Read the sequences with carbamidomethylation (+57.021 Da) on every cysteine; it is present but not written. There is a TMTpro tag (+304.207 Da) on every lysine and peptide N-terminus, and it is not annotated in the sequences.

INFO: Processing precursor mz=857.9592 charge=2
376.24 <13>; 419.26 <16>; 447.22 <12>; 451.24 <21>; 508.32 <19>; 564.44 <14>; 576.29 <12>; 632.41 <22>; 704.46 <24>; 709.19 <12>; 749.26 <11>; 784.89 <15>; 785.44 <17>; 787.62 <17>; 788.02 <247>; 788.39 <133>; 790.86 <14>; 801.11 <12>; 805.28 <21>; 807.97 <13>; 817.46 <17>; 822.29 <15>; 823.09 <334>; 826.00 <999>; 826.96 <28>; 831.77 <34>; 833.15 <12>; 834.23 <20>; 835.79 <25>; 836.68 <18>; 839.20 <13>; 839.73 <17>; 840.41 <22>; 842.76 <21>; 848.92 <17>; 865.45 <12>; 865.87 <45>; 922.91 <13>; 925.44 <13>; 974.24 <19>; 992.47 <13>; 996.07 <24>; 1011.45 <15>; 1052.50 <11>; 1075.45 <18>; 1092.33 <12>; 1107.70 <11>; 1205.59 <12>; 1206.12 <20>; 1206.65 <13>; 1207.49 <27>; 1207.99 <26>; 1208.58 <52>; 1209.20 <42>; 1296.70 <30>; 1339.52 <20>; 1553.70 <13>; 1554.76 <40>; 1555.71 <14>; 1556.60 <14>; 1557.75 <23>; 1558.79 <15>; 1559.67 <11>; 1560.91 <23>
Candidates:
- AAEM[Oxidation]LGTTQGFLR [highly likely]
Chemical formula: C68[13C]7H124N18[15N]2O23S; Share of listed intensity explained: 2%; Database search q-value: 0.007; Organism: Streptomyces formicae
Assigned peaks: 704.46 [y6-17], 805.28 [y7-17]

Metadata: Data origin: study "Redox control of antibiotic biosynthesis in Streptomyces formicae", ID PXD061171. The biological material was derived from Streptomyces formicae. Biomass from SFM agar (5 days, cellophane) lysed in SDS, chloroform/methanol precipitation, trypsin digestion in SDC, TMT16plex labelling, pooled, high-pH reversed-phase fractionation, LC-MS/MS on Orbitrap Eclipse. Conditions of this sample: material: whole-cell biomass; medium: SFM agar; time: 5 days growth. Proteolysis was carried out with trypsin. Instrument: Orbitrap Eclipse; fragmentation: CID. Fragment tolerance: 0.5 m/z.